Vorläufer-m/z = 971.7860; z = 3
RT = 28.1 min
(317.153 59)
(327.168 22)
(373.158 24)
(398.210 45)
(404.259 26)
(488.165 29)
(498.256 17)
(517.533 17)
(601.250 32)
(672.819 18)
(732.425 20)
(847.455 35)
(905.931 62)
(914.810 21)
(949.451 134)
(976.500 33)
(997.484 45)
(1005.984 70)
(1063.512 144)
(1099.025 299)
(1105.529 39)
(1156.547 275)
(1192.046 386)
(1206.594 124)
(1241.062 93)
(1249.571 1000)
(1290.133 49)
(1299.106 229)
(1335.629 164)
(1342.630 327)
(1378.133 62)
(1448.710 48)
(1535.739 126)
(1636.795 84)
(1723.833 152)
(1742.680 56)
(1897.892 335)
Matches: {"SAASVDADADLSSSTSLETEEDEKAKEK": "99%"}
Modified residues: none
Formula: C117H193N31O55
Precursor mass error: +3.5 ppm
Explained intensity: 92%
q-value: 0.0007
Species: Arabidopsis thaliana
Observed mass: 2912.336 Da
Identified fragments: 398.210 b(5)-H2O; 732.425 y(6); 847.455 y(7); 905.931 y(16) 2+; 949.451 y(17) 2+; 976.500 y(8); 997.484 y(18)-NH3 2+; 1005.984 y(18) 2+; 1063.512 y(19) 2+; 1099.025 y(20) 2+; 1105.529 y(9); 1156.547 y(21) 2+; 1192.046 y(22) 2+; 1206.594 y(10); 1241.062 y(23)-NH3 2+; 1249.571 y(23) 2+; 1299.106 y(24) 2+; 1335.629 y(11); 1342.630 y(25) 2+; 1378.133 y(26) 2+; 1448.710 y(12); 1535.739 y(13); 1636.795 y(14); 1723.833 y(15); 1897.892 y(17)

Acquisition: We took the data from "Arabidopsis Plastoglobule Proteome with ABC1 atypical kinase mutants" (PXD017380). The sample analysed here came from Arabidopsis thaliana. The sample: strain: Col-0; time: 2.5 weeks growth; medium: soil, 16 hour photoperiod. Proteolytic enzyme: trypsin. Mass spectrometer: Q Exactive.